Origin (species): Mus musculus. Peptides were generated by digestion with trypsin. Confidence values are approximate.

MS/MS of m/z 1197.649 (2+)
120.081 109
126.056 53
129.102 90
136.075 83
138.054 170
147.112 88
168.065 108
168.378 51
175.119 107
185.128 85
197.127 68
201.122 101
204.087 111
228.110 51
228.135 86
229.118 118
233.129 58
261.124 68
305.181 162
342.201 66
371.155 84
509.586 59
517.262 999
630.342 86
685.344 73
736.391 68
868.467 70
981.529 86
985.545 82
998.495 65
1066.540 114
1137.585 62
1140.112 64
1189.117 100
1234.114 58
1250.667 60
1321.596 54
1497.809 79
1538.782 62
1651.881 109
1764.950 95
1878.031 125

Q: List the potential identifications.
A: DILATNGVIHFIDELLIPDSAK (0.99)

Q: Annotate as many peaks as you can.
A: {"y1": 147.112, "y3": 305.181, "y5": 517.262, "y6": 630.342, "y9": 985.545, "y13": 1497.809, "b2": 229.118, "b3": 342.201, "b7": 685.344, "b14": 1538.782, "b15": 1651.881, "b16": 1764.950, "b17": 1878.031, "y1-H2O": 129.102, "a2": 201.122, "parent-NH3 2+": 1189.117, "internal LA": 185.128, "internal PDSA": 371.155, "imm(F)": 120.081}